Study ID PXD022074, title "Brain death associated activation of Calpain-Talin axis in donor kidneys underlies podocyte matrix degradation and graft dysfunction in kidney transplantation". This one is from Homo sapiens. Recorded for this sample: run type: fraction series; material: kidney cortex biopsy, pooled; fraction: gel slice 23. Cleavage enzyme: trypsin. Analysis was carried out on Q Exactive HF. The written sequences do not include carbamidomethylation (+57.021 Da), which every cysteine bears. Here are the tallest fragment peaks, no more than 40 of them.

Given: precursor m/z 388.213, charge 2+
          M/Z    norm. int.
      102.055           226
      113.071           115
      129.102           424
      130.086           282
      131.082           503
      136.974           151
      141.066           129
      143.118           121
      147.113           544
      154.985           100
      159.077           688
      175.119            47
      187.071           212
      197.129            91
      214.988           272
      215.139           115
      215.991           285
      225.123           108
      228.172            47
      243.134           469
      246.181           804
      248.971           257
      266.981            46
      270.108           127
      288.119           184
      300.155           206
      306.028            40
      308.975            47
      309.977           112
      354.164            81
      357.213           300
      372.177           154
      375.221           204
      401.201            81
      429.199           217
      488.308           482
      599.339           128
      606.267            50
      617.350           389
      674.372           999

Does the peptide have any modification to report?
Nope.

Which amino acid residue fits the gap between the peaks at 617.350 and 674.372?
They sit 57.022 apart, and that matches glycine (G) (residue mass 57.021).

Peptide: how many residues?
Its length is 7 residues.

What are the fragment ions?
147.11 -> y1 | 246.18 -> y2 | 375.22 -> y3 | 488.31 -> y4 | 617.35 -> y5 | 674.37 -> y6 | 159.08 -> b2 | 288.12 -> b3 | 401.20 -> b4 | 129.10 -> y1-H2O | 130.09 -> y1-NH3 | 228.17 -> y2-H2O | 357.21 -> y3-H2O | 599.34 -> y5-H2O | 141.07 -> b2-H2O | 270.11 -> b3-H2O | 131.08 -> a2 | 187.07 -> GE internal | 215.14 -> EL-CO internal | 225.12 -> EL-H2O internal | 243.13 -> EL internal | 300.16 -> GEL internal | 354.16 -> ELE-H2O internal | 372.18 -> ELE internal | 429.20 -> GELE internal | 102.06 -> immonium E

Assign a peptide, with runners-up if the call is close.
{"TGELEVK": "very high"}

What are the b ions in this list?
b2, b3 and b4.